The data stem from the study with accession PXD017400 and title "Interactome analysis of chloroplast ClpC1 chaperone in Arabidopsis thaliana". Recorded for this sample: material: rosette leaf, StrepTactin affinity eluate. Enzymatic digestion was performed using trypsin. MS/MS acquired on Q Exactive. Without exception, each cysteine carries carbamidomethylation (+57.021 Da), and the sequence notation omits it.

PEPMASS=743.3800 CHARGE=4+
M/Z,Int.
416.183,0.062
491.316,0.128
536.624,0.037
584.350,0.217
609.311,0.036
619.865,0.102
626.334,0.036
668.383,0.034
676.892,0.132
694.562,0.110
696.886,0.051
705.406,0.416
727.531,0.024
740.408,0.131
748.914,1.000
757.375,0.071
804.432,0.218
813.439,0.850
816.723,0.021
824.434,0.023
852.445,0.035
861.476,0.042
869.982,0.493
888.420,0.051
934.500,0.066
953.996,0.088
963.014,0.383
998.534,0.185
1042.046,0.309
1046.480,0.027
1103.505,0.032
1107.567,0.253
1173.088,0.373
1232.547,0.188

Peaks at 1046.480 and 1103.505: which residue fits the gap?
Observed 57.025, residue mass 57.021, matched to glycine (G).

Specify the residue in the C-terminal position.
Arginine, R.

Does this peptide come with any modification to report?
No, none to report.

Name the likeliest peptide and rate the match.
MGINPIMMSAGELESGNAGEPAKLIRQR - firm

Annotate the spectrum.
y14^2	748.914
y15^2	813.439
y16^2	869.982
y13^2	705.406
y18^2	963.014
y22^2	1173.088
y20^2	1042.046
y21^2	1107.567
y15-18^2	804.432
y10^2	584.350
b12	1232.547
y19^2	998.534
y12^2	676.892
y14-17^2	740.408
y8^2	491.316
y11^2	619.865
b7	757.375
y17^2	934.500
y13-17^2	696.886
b8	888.420
y16-17^2	861.476
b6	626.334
b6-17	609.311
y24^3	852.445
y12-17^2	668.383
b11	1103.505
b10	1046.480